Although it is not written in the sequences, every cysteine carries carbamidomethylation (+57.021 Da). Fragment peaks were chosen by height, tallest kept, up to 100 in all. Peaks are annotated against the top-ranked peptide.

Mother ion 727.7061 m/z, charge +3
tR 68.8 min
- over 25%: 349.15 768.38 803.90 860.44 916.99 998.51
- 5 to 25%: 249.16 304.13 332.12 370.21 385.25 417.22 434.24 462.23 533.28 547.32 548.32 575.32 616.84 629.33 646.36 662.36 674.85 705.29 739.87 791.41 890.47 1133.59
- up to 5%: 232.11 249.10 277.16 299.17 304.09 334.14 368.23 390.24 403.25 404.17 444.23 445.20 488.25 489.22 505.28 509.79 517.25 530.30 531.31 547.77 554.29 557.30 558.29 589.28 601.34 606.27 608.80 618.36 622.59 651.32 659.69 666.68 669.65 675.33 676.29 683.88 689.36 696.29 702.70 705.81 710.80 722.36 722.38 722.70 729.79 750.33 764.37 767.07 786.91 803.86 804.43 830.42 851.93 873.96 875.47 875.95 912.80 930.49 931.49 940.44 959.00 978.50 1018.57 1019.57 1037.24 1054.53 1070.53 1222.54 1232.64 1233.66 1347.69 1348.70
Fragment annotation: y3 385.25, y4 548.32, y5 662.36, y6 791.41, y7 890.47, y8 1018.57, y8++ 509.79, y9 1133.59, y10++ 616.84, y11 1347.69, y12++ 739.87, y13++ 768.38, y14++ 803.90, y15++ 860.44, y16++ 916.99, y17++ 998.51, b3 349.15, b4 462.23, b5 575.32, b6 646.36, y3-NH3 368.23, y15-NH3++ 851.93, b3-NH3 332.12, b4-H2O 444.23, b4-NH3 445.20, b5-NH3 558.29, b6-NH3 629.33, a4 434.24, a5 547.32, a6 618.36, internal-YI-CO 249.16, internal-YI 277.16, internal-GMD 304.09, internal-YIL 390.24, internal-NYPI 488.25, y8 isotope 1019.57, y11 isotope 1348.70
Best hit: GQYILAGMDVDKVENYPIR
Probability correct: 0.99
Modifications: none; Formula: C97H153N25O30S; Monoisotopic mass: 2180.0936 Da; Error: +1.3 ppm; Cleavages seen: 15 of 18; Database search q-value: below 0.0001; Observed mass: 2180.096 Da; Order not fixed by the main ion series: G1-Q2, P17-R19

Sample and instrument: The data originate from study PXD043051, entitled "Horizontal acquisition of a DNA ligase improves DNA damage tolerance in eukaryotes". Sample origin: Adineta vaga. Enzyme used for proteolysis: trypsin. Mass spectrometer: timsTOF Pro.